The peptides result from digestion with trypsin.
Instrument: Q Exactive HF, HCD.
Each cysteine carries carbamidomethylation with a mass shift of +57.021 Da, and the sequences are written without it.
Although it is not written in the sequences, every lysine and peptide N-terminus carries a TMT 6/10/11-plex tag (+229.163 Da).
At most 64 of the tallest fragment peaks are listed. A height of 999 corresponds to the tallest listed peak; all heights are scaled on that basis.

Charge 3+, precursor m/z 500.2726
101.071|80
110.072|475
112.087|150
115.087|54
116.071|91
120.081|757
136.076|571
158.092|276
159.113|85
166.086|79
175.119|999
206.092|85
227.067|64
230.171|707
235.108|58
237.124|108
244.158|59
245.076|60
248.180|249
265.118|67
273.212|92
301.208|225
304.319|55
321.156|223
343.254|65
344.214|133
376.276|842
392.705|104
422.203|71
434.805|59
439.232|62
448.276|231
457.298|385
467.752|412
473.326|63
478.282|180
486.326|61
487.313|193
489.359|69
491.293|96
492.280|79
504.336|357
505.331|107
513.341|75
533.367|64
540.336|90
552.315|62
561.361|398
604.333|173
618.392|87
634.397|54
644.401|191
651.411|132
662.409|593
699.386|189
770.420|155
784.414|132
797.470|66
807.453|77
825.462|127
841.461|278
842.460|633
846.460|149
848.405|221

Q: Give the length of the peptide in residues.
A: The peptide is 8 residues long.

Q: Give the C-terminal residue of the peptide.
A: K = lysine.

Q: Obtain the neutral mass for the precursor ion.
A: Evaluating 3 × (m/z − 1.00728) gives 1497.796 Da.

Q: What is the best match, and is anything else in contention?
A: NLM[+15.9949]EDFQK
Confidence: 99%

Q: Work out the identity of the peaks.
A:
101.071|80 Q immonium
110.072|475 none
112.087|150 none
115.087|54 none
116.071|91 none
120.081|757 F immonium
136.076|571 none
158.092|276 none
159.113|85 none
166.086|79 none
175.119|999 none
206.092|85 none
227.067|64 none
230.171|707 whole tag
235.108|58 none
237.124|108 none
244.158|59 y2-17(2+)
245.076|60 none
248.180|249 none
265.118|67 none
273.212|92 none
301.208|225 none
304.319|55 none
321.156|223 none
343.254|65 none
344.214|133 b1
376.276|842 y1
392.705|104 none
422.203|71 none
434.805|59 none
439.232|62 y5-18(2+)
448.276|231 none
457.298|385 b2
467.752|412 none
473.326|63 none
478.282|180 none
486.326|61 y2-18
487.313|193 y2-17
489.359|69 none
491.293|96 none
492.280|79 none
504.336|357 y2
505.331|107 none
513.341|75 none
533.367|64 none
540.336|90 b3-64
552.315|62 none
561.361|398 none
604.333|173 b3
618.392|87 none
634.397|54 none
644.401|191 none
651.411|132 y3
662.409|593 none
699.386|189 none
770.420|155 none
784.414|132 none
797.470|66 none
807.453|77 none
825.462|127 none
841.461|278 none
842.460|633 none
846.460|149 none
848.405|221 b5

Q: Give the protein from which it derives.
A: Vacuolar protein sorting-associated protein 45 (Vps45, O08700), residues 289 to 296.